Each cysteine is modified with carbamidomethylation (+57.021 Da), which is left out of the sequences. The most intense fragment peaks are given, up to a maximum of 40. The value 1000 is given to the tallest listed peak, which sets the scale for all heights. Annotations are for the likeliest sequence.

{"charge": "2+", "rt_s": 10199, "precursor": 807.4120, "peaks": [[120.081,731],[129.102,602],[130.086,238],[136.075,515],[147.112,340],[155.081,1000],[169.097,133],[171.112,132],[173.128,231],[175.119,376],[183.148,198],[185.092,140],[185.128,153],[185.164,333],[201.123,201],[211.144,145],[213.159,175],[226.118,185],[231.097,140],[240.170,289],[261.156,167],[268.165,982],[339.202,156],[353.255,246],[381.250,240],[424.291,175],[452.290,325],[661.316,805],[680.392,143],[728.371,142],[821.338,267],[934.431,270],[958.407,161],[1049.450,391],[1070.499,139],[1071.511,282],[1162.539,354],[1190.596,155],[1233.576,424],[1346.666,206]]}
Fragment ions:
147.112 y_1+ +K
261.156 y_2+ +N
661.316 y_6+
821.338 y_7+ +C
934.431 y_8+ +L
1049.450 y_9+ +D
1162.539 y_10+ +L
1233.576 y_11+ +A
1346.666 y_12+ +L
155.081 b_2+ +PG
268.165 b_3+ +I
381.250 b_4+ +L
452.290 b_5+ +A
680.392 b_7+ +LD
129.102 y_1-H2O+
130.086 y_1-NH3+
240.170 a_3+
353.255 a_4+
424.291 a_5+
171.112 int. GI
185.092 int. PS
185.128 int. LA
Plausible peptides:
  PGILALDLCPSDTNK, probability 99%
Formula: C69H116N18O24S; Calculated mass: 1612.8131 Da; Precursor error: -2.2 ppm; Share of listed intensity explained: 64%; Bonds covered: 10 of 14; Protein: Pre-mRNA-processing factor 19 (PRPF19, Q9UMS4); Position in protein: 222-236

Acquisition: The sample was prepared from Homo sapiens. Conditions of this sample: material: cell line; strain: OVSAHO. Ion dissociation was performed by HCD.